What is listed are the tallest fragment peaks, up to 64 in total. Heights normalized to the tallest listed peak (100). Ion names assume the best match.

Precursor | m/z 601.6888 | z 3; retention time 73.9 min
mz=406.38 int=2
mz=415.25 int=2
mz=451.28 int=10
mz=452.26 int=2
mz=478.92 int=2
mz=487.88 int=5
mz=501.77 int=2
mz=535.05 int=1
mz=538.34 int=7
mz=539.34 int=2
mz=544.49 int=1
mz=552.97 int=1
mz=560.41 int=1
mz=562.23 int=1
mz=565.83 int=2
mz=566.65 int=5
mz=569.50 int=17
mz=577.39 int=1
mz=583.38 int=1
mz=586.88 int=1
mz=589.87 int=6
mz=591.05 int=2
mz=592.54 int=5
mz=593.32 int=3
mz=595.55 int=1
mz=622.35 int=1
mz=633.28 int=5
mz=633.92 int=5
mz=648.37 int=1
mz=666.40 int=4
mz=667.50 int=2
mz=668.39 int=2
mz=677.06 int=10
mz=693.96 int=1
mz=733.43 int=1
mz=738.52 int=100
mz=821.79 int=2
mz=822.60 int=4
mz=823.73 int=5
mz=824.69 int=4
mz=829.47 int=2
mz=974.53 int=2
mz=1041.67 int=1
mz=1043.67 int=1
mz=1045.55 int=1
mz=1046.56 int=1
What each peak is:
ion	m/z
y1	451.28
y1 iso1	452.26
b6 2+	487.88
y2	538.34
y2 iso1	539.34
b7 2+	569.50
b8 2+	633.28
y3	666.40
y3 iso1	667.50
b9 2+ or y9-H2O 2+	677.06
y4	829.47
Best candidate: K(+304.21)EDALLYQSK(+304.21), probability 0.70; alternatively (+304.21)-KEDALLYQSK(+304.21), probability 0.15
Protein: Emerin (EMD, P50402)

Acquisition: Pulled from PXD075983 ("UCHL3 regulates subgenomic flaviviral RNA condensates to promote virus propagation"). The biological material was derived from Homo sapiens. Proteins were cut into peptides with trypsin. Fragmentation was carried out by CID, with Q Exactive HF as the instrument. Fragments were measured at unit resolution, so match them within 0.5 m/z.